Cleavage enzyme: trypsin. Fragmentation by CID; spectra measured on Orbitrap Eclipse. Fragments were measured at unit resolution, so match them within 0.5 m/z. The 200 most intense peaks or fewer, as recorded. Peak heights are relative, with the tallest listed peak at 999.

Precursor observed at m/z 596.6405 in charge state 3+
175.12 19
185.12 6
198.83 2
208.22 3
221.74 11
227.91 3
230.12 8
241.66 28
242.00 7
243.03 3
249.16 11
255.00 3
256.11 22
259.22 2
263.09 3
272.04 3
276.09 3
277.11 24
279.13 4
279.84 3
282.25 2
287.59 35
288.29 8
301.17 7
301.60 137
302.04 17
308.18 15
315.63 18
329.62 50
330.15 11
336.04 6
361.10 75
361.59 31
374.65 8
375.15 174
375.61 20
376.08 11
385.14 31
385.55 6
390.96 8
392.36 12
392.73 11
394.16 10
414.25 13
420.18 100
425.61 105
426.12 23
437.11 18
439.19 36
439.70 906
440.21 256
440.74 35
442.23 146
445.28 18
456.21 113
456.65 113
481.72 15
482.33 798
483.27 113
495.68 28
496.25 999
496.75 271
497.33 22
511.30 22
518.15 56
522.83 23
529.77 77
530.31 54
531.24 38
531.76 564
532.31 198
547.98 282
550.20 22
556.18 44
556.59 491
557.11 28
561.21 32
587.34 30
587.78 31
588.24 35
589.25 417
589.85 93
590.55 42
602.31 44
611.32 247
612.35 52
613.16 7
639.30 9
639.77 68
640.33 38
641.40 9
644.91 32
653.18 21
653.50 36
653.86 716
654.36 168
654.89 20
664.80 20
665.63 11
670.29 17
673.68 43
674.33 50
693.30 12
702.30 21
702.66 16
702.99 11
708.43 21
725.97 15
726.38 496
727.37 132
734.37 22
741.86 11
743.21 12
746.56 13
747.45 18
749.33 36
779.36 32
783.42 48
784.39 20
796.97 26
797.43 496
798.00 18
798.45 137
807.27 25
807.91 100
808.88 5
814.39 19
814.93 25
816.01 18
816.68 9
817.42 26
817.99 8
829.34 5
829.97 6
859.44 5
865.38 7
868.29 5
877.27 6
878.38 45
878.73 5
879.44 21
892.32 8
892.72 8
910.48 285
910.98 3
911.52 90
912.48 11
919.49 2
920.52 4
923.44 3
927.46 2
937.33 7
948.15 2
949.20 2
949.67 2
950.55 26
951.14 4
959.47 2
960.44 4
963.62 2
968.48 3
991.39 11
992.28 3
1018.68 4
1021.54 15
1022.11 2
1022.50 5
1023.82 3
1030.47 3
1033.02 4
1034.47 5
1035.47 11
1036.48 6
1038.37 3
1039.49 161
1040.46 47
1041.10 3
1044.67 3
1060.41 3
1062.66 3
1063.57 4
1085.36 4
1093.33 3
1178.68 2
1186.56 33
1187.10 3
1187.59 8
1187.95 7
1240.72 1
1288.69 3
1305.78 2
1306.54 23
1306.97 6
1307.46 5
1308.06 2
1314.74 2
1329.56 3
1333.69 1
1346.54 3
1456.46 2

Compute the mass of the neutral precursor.
1786.900 Da, the result of (m/z minus 1.00728) times 3.

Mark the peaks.
482.33,y4
241.66,y4++
611.32,y5 +E
726.38,y6 +D
797.43,y7 +A
910.48,y8 +L
456.21,y8++
1039.49,y9 +E
1186.56,y10 +F
442.23,b1 +[TMTpro]-H
602.31,b2 +C[Carbamidomethyl]
301.60,b2++
749.33,b3 +F
375.15,b3++
878.38,b4 +E
439.70,b4++
496.25,b5++ +L
531.76,b6++ +A
589.25,b7++ +D
1306.54,b8 +E
653.86,b8++
702.30,b9++ +P
779.36,y7-H2O
511.30,y9-H2O++
483.27,y4 isotope
612.35,y5 isotope
727.37,y6 isotope
1040.46,y9 isotope

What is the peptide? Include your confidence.
[TMTpro]-HC[Carbamidomethyl]FELADEPPLR, probability 0.99

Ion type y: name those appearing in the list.
y4, y5, y6, y7, y8, y9 and y10.

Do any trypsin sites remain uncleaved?
It has none.